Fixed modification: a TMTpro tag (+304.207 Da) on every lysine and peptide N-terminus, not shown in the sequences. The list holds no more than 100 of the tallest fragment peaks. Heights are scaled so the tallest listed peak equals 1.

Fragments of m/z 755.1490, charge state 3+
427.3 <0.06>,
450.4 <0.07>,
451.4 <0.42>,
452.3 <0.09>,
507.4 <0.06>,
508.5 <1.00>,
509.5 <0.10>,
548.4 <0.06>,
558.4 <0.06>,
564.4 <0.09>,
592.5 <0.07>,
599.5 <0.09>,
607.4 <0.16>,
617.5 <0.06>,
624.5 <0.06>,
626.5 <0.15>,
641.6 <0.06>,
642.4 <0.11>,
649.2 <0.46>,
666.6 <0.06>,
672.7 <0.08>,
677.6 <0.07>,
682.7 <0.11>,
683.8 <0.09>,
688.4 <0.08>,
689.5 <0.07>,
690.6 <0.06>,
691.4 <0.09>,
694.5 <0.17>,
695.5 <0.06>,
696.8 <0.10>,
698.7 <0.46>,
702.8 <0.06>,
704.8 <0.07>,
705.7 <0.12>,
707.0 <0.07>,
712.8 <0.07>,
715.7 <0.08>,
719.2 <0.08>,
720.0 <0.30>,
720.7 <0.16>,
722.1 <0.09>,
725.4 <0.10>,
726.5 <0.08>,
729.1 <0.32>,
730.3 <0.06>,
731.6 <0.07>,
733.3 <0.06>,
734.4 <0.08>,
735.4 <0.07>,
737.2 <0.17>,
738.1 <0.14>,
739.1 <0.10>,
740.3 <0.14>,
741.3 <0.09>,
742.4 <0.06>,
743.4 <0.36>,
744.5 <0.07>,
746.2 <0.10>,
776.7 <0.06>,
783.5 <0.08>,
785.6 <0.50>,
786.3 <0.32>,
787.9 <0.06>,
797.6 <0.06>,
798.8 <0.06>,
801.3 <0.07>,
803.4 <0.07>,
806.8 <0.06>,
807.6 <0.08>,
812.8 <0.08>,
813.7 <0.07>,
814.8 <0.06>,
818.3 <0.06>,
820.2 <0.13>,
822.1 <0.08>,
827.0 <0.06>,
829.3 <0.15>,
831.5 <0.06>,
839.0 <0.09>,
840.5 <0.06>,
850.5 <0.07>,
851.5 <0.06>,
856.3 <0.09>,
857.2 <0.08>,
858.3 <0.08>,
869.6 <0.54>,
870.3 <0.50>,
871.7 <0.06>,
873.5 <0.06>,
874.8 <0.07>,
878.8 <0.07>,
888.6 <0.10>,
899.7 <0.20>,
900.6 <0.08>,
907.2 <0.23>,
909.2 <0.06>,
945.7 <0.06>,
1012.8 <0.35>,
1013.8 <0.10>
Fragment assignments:
y1 +K	451.4
y2 +G	508.5
y3 +V	607.4
y4 +S	694.5
y5 +L	807.6
y9(2+)	626.5
b6	899.7
b7 +L	1012.8
b11(2+)	729.1
b12(2+) +L	785.6
b13(2+) +S	829.3
b15(2+) +VG	907.2
b11-H2O(2+)	720.0
b13-H2O(2+)	820.2
b14-H2O(2+)	869.6
y1+i	452.3
y2+i	509.5
y4+i	695.5
b6+i	900.6
b7+i	1013.8
Candidate: AILLAILPM(ox)SLLSVGK
Certainty: firm
Mods: oxidation on M9; Formula: C93[13C]14H189N19[15N]4O26S; Monoisotopic mass: 2262.4246 Da; Precursor mass error: +0.3 ppm; Observed mass: 2262.425 Da; Residues whose order the peaks leave open: A1-I6, P8-L11

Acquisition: The specimen is from Homo sapiens. The digesting enzyme was trypsin. Instrument used: Orbitrap Fusion Lumos. Fragmentation used: CID. Low-resolution MS/MS; allow 0.5 m/z on fragment masses.